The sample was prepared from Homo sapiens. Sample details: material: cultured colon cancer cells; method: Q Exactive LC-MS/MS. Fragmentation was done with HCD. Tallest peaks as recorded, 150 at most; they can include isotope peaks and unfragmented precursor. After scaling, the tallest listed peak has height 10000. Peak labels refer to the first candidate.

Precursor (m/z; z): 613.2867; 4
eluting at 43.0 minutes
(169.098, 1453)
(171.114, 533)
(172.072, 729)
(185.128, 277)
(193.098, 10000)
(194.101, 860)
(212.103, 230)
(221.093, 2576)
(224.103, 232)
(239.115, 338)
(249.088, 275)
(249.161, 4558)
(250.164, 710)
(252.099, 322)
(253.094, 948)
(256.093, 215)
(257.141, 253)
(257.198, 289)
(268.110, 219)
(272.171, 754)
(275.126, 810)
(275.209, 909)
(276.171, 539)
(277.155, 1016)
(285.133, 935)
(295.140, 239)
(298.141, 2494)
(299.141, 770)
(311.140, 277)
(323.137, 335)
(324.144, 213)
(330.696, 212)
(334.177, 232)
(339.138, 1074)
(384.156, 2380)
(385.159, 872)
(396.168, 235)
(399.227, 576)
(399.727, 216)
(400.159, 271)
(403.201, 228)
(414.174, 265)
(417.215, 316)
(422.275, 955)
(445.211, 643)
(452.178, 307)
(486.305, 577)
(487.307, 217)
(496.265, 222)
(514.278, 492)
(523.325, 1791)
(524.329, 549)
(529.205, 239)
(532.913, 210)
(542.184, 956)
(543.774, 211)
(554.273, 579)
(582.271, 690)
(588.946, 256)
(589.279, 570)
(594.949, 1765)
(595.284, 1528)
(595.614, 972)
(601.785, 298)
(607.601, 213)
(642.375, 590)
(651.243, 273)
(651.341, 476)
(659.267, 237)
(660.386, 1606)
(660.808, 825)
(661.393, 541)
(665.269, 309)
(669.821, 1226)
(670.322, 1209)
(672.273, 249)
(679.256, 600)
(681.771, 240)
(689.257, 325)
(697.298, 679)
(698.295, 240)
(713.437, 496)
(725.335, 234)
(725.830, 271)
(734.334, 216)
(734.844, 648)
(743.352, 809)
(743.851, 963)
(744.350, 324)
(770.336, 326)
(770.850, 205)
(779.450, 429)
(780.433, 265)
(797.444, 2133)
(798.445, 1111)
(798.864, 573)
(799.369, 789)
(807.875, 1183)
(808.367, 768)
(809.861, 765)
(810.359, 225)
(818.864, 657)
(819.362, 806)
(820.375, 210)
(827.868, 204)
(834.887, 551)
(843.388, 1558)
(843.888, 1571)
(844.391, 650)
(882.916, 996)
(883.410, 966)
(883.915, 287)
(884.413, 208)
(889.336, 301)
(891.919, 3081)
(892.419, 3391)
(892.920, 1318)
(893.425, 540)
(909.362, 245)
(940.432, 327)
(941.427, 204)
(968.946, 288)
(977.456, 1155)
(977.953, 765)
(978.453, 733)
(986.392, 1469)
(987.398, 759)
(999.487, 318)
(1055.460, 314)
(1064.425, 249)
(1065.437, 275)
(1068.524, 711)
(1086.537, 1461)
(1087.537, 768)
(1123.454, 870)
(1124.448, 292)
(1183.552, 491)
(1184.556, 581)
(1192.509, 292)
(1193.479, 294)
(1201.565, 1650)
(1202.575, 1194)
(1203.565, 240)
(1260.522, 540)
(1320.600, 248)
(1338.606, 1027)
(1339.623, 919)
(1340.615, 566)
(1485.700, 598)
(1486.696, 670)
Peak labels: y2 +KK (275.209); y3 +F (422.275); y4 +T (523.325); y5 +H (660.386); y5++ (330.696); y6 +H (797.444); y6++ (399.227); y9 +SSD (1086.537); y9++ (543.774); y10 +D (1201.565); y11 +H (1338.606); y11++ (669.821); y12 +F (1485.700); y12++ (743.352); y13++ +E (807.875); y14++ +A (843.388); y15++ +P (891.919); y15+++ (594.949); y17++ +GN (977.456); b2 +GY (221.093); b3 +Y (384.156); b5 +LG (554.273); y2-H2O (257.198); y5-H2O (642.375); y9-H2O (1068.524); y10-H2O (1183.552); y10-NH3 (1184.556); y11-H2O (1320.600); y11-H2O++ (660.808); y12-H2O++ (734.334); y12-NH3++ (734.844); y13-H2O++ (798.864); y13-NH3++ (799.369); y14-NH3++ (834.887); y15-H2O++ (882.916); y16-NH3++ (940.432); y17-NH3++ (968.946); b8-NH3 (819.362); a2 (193.098); internal PA (169.098); internal LG (171.114); internal GN (172.072); internal NP (212.103); internal HT (239.115); internal YL-CO (249.161); internal HD (253.094); internal HH (275.126); internal FK (276.171); internal YL (277.155); internal PAE (298.141); internal YLG (334.177); internal PAEF (445.211); internal HTFK (514.278); internal EFHD (529.205); internal PAEFH (582.271); internal PAEFHD (697.298); a2 M+1 (194.101); internal YL-CO M+1 (250.164); internal PAE M+1 (299.141); b3 M+1 (385.159); y6++ M+1 (399.727); y4 M+1 (524.329); y15+++ M+1 (595.284); y15+++ M+2 (595.614); y5 M+1 (661.393); y11++ M+1 (670.322); internal PAEFHD M+1 (698.295); y12++ M+1 (743.851); y12++ M+2 (744.350); y6 M+1 (798.445); y14++ M+1 (843.888); y14++ M+2 (844.391); y15-H2O++ M+1 (883.410); y15-H2O++ M+2 (883.915); y15-H2O++ M+3 (884.413); y15++ M+1 (892.419); y15++ M+2 (892.920); y15++ M+3 (893.425); y17++ M+1 (977.953); y17++ M+2 (978.453); y9 M+1 (1087.537); y10 M+1 (1202.575); y12 M+1 (1486.696)
Leading candidate: GYYLGNPAEFHDSSDHHTFKK
Certainty: very high
Mass error: +3.7 ppm
Share of listed intensity explained: 77%
Cleavages seen: 16 of 20
Source protein: Reticulocalbin-1 (RCN1, Q15293)
Location: 146-166
Protein's organism: Homo sapiens
Measured neutral mass: 2449.118 Da